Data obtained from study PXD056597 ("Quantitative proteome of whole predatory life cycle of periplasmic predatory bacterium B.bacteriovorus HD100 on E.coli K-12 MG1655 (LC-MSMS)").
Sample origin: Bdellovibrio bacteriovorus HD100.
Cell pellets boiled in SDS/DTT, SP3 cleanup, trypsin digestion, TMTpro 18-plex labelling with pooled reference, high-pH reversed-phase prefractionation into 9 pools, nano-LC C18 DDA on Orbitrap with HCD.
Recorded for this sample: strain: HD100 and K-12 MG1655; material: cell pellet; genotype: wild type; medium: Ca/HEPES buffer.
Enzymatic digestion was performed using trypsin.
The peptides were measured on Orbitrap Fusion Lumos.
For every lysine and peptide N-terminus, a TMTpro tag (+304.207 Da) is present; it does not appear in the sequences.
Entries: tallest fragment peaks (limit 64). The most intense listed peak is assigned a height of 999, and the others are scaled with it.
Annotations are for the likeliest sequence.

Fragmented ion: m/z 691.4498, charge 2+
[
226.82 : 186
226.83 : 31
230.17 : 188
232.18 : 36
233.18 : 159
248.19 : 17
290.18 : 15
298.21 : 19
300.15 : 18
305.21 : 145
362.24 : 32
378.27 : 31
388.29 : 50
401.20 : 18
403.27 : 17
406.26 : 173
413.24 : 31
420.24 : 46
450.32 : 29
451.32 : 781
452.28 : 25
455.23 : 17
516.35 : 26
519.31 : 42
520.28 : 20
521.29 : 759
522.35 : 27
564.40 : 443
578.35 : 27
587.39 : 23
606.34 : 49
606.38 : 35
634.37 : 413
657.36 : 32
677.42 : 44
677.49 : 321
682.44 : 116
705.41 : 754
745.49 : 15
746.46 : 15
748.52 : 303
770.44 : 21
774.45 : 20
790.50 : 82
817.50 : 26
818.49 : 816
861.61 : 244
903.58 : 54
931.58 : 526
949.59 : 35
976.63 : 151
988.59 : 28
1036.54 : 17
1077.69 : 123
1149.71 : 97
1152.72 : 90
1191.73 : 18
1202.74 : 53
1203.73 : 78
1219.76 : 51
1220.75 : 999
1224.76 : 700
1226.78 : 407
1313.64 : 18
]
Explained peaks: [(451.32, "y1"), (564.40, "y2"), (677.49, "y3"), (748.52, "y4"), (861.61, "y5"), (976.63, "y6"), (406.26, "b1"), (521.29, "b2"), (634.37, "b3"), (705.41, "b4"), (818.49, "b5"), (931.58, "b6"), (378.27, "a1"), (606.38, "a3"), (677.42, "a4"), (790.50, "a5"), (903.58, "a6"), (682.44, "p-H2O 2+"), (298.21, "IAL internal"), (300.15, "DIA internal"), (413.24, "DIAL internal"), (305.21, "tag ion")]
Top candidate: TDIALIK (very strong)
PTMs: only the fixed ones; Calculated monoisotopic mass: 1380.8837 Da; Intensity explained: 61%; Backbone bonds with an ion: 6 of 6; From protein: Probable periplasmic serine endoprotease DegP-like (algY, Q6MJH7); Species: Bdellovibrio bacteriovorus